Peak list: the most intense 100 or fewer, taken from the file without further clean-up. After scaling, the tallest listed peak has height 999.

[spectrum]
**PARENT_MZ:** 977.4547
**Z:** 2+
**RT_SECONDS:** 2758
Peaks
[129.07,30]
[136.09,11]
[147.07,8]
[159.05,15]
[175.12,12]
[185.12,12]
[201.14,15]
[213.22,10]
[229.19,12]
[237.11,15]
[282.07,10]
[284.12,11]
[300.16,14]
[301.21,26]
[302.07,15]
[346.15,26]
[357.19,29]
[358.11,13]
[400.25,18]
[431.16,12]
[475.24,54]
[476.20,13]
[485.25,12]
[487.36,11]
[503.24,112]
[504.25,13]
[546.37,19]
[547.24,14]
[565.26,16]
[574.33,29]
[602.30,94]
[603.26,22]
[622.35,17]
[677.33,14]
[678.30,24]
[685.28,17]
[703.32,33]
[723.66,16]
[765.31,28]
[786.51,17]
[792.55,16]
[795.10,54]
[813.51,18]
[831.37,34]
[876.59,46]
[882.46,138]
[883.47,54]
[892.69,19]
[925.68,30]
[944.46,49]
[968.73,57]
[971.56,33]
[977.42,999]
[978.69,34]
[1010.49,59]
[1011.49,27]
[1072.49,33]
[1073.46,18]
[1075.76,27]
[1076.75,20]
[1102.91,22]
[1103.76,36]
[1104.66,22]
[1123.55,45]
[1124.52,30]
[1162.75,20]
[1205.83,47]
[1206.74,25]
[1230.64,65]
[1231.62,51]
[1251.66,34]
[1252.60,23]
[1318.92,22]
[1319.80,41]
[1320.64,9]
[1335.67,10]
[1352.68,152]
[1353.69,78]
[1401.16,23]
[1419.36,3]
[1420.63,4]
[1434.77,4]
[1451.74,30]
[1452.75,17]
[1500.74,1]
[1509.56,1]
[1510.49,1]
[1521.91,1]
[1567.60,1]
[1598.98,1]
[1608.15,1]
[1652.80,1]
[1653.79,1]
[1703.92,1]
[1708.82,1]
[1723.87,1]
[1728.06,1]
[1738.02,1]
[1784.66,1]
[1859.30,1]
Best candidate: SDYHVTQLQPYFENGR
Assignment confidence: near certain, 99%
Elemental formula: C87H124N24O28
Calculated mass: 1952.9017 Da
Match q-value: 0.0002
Taxon: Mus musculus
Measured neutral mass: 1952.895 Da
Order taken from the database: S1-D2, P10-Y11, N14-R16
Marked peaks: 1352.68 y11, 882.46 y7, 503.24 b4, 602.30 b5, 1353.69 y11 iso1, 1010.49 y8, 968.73 prec-H2O^2, 475.24 y4, 883.47 y7 iso1, 795.10 y13^2, 944.46 b8, 876.59 y14^2, 1123.55 y9, 831.37 b7, 1251.66 y10, 703.32 b6, 1072.49 b9, 1451.74 y12, 1124.52 y9 iso1, 574.33 a5, 1011.49 y8 iso1, 346.15 y3, 1252.60 y10 iso1, 603.26 b5 iso1, 813.51 b7-H2O, 1073.46 b9 iso1, 622.35 y5, 685.28 b6-H2O, 1452.75 y12 iso1, 677.33 y11^2, 504.25 b4 iso1, 476.20 y4 iso1, 485.25 b4-H2O, 185.12 b2-H2O, 136.09 imm Y, 1335.67 y11-NH3, 1434.77 y12-NH3

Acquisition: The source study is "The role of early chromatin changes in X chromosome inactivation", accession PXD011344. Material from Mus musculus was analysed. Sample details: strain: TX1072 female embryonic stem cell line or derived clone; material: embryonic stem cell nuclear extract; extract: anti-FLAG immunoprecipitation, on-bead digest. The protein sample was treated with trypsin for digestion. MS instrument: Orbitrap Fusion | fragmentation: HCD. Fragment tolerance: 0.5 m/z.